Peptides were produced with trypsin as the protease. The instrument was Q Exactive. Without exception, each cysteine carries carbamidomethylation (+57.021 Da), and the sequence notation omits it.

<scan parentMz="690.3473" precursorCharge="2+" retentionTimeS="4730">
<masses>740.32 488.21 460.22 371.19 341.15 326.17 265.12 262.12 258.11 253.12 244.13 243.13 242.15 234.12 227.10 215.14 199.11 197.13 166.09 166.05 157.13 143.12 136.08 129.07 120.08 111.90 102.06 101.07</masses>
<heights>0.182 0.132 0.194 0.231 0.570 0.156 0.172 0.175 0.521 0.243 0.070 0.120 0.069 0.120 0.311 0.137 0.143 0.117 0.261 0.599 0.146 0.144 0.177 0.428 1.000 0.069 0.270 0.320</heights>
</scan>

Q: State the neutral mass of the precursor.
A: 1378.680 Da, where the mass equals 2 times (m/z − 1.00728).

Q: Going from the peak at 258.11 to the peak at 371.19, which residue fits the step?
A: Here the gap is 113.08, a match for leucine or isoleucine (L/I) with its residue mass of 113.08.

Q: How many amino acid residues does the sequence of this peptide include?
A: The peptide has 13 residues.

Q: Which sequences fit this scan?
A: GAELVGLPENFSF 0.99

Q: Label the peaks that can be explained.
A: 101.07 [a2+] | 102.06 [immonium E] | 120.08 [immonium F] | 129.07 [b2+] | 166.09 [y1+] | 199.11 [internal PE-CO] | 215.14 [internal EL-CO] | 227.10 [internal PE] | 234.12 [internal NF-CO] | 243.13 [internal EL] | 253.12 [y2+] | 258.11 [b3+] | 262.12 [internal NF] | 341.15 [internal PEN] | 371.19 [b4+] | 488.21 [internal PENF] | 740.32 [y6+]

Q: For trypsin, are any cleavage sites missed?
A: There are none.

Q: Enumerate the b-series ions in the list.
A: b2, b3 and b4.

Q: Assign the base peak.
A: The ion at m/z 120.08 is immonium F, corresponding to the immonium ion of phenylalanine.